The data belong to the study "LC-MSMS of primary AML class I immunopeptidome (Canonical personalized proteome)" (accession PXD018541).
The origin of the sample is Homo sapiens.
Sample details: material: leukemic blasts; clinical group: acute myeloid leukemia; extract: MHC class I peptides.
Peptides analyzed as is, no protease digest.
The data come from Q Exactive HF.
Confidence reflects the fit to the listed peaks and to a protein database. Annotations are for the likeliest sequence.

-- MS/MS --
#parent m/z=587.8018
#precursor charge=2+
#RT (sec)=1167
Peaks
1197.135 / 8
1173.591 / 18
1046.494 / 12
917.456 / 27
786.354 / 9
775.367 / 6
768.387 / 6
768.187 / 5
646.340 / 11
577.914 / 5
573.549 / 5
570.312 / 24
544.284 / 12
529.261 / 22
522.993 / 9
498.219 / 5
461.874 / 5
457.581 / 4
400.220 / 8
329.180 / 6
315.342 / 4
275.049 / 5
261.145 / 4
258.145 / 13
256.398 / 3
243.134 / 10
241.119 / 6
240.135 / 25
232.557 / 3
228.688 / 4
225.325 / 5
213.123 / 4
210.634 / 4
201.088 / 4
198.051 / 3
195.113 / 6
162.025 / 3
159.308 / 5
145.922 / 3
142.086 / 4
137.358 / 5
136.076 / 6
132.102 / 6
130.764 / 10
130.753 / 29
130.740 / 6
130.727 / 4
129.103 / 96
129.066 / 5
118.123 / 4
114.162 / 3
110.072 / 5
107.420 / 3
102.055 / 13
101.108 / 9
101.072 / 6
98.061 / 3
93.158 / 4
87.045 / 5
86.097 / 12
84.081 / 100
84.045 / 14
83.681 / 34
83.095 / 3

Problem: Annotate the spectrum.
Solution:
84.081 imm K-NH3
917.456 y8
240.135 b2-H2O
529.261 b5
84.045 imm E-H2O
102.055 imm E
258.145 b2
86.097 imm L/I
1046.494 y9
646.340 y5
243.134 y2-H2O
101.108 a1
400.220 b4
241.119 b2-NH3
101.072 imm Q
768.387 b7-H2O
132.102 y1
329.180 b3
261.145 y2

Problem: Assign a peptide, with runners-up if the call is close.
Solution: {"KEAAEKEQEL": "99%"}

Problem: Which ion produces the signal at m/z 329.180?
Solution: The identity of the m/z 329.180 peak is b3: the first 3 residues (KEA), charge 1+.

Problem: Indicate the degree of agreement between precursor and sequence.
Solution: Calculated m/z: 587.8011; error: +1.1 ppm.

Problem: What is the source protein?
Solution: Guanylate-binding protein 7 (GBP7, Q8N8V2), residues 495 to 504; number of other genes with the same peptide: 2.